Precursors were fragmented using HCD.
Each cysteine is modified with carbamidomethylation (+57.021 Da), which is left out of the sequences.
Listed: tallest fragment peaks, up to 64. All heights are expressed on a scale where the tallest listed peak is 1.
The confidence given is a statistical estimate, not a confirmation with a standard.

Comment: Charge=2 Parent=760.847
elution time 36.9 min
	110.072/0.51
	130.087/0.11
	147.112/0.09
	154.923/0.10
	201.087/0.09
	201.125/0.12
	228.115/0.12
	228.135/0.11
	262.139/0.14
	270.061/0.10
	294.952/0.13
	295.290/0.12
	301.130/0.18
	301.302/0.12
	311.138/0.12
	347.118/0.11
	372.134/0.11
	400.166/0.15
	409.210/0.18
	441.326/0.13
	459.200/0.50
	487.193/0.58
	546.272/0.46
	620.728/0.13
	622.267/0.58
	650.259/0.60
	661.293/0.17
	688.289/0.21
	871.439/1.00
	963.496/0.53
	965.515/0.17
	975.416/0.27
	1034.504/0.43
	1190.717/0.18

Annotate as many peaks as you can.
H immonium (110.072) | y(1)-NH3 (130.087) | y(1) (147.112) | y(2) (262.139) | internal HY (301.130) | y(3) (409.210) | a(4) (459.200) | b(4) (487.193) | y(4) (546.272) | a(5) (622.267) | b(5) (650.259) | y(5) (661.293) | y(7) (871.439) | b(8) (975.416) | y(8) (1034.504)

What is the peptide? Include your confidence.
#1 YGEHYPLDHFDK	99%

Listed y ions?
y1, y2, y3, y4, y5, y7 and y8.